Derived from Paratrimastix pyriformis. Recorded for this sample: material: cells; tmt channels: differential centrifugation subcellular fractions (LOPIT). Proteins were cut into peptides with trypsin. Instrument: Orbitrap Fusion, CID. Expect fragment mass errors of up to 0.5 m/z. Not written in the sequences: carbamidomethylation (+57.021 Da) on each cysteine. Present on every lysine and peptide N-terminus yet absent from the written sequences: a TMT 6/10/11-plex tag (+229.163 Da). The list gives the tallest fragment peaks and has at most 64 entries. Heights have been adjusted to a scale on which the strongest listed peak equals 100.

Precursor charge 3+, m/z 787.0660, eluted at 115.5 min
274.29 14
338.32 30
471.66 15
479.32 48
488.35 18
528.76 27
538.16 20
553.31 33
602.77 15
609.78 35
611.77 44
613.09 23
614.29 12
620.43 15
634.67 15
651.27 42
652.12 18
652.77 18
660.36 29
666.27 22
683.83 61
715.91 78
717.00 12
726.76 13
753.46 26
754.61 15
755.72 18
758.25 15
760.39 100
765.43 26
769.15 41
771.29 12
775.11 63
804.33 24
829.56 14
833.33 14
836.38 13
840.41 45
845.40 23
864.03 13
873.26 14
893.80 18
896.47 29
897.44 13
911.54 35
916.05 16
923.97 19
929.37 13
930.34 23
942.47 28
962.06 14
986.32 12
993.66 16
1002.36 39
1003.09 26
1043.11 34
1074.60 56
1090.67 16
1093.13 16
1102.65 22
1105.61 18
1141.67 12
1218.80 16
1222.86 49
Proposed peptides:
1) EQPNMLYITEASTNTVYR | very likely, 90%
Chemical formula: C100[13C]4H164N25[15N]O34S
Measured neutral mass: 2358.176 Da
Residues the ladder does not order: E1-M5, T13-N14
Explained peaks: {"760.39": "b11++", "715.91": "b10-H2O++", "840.41": "y7", "911.54": "y8", "338.32": "y2", "660.36": "b9++", "942.47": "b6", "753.46": "y6", "804.33": "b12++", "538.16": "y4", "1105.61": "b7", "1093.13": "b17++", "1218.80": "b8", "754.61": "y6 13C", "962.06": "b15++", "829.56": "b5", "1141.67": "y10"}